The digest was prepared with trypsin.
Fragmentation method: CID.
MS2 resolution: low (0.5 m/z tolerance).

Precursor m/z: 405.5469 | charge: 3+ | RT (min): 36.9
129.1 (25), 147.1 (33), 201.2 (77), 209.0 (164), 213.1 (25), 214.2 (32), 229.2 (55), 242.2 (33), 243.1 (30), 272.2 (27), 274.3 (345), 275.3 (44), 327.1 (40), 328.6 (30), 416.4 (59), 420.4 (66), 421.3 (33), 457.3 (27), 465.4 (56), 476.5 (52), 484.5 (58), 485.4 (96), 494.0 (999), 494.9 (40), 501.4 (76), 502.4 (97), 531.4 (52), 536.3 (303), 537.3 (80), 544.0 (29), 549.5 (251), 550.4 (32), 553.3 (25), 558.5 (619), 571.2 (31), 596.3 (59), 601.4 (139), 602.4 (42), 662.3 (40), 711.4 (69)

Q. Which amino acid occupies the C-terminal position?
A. Residue: lysine (K).

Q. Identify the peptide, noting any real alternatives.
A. VEGHNFDIRK
Probability: 0.99
Close rivals: none

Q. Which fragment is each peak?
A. 494.0 is y8 2+; 558.5 is y9 2+; 549.5 is y9-H2O 2+; 209.0 is y3 2+; 201.2 is a2; 416.4 is y3; 465.4 is y7 2+; 229.2 is b2; 531.4 is y4; 147.1 is y1; 129.1 is y1-H2O

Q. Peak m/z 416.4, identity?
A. The peak at m/z 416.4 is the ion y3, which here means the last 3 residues (IRK), charge 1+.

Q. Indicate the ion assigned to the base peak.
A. Assignment for m/z 494.0: y8 2+, i.e. the last 8 residues (GHNFDIRK), charge 2+.

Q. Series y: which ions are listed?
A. y1, y3, y4, y7, y8 and y9.

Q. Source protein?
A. Protein translocase subunit SecA (secA, Q8F4S9, Leptospira interrogans), residues 651 to 660 (shared; other genes: 1).